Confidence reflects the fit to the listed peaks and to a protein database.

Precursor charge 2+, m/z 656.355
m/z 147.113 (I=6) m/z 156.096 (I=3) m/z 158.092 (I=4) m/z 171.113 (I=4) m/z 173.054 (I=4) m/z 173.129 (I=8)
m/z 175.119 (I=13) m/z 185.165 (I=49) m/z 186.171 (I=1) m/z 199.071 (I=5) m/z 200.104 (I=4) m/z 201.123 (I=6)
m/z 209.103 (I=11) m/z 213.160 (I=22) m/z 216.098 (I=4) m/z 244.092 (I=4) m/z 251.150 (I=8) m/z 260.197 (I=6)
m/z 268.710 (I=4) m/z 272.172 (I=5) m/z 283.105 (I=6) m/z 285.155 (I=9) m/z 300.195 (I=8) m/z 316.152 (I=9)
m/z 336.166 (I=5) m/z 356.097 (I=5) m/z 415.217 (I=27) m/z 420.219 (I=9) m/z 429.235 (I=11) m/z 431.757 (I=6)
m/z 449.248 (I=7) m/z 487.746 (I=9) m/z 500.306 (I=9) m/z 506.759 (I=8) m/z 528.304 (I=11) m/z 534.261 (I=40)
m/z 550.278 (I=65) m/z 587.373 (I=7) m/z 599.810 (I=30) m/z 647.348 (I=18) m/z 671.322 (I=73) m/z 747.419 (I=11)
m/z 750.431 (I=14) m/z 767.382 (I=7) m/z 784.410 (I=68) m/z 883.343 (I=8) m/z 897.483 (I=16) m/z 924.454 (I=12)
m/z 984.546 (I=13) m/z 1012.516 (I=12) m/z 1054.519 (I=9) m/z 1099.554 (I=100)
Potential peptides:
* LVSDILHNSSAR (confidence 0.85)
* LVSDIIHNSSAR (confidence 0.10)
The sequence fits with Ile and with Leu.
PTMs: none; Formula: C55H94N18O19; Monoisotopic mass: 1310.6943 Da; Backbone bonds with an ion: 9 of 11; Precursor neutral mass: 1310.695 Da
Explained peaks, taking the likeliest candidate: y_1-NH3 (158.09), y_1 (175.12), a_2 (185.17), b_2 (213.16), int(LH) (251.15), b_3 (300.20), int(SDI) (316.15), y_6^2 (336.17), b_4 (415.22), y_4 (420.22), int(SDIL) (429.24), y_8^2 (449.25), a_5 (500.31), y_9^2 (506.76), b_5 (528.30), y_5 (534.26), y_10^2 (550.28), y_11^2 (599.81), prec-H2O^2 (647.35), y_6 (671.32), y_7-NH3 (767.38), y_7 (784.41), y_8 (897.48), y_9 (1012.52), y_10 (1099.55)

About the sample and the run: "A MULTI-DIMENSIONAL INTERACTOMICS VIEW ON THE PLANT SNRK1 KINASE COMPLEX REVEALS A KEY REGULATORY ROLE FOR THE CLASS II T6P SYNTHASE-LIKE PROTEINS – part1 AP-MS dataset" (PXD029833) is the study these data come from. Species: Arabidopsis thaliana. Peptides were produced with trypsin as the protease.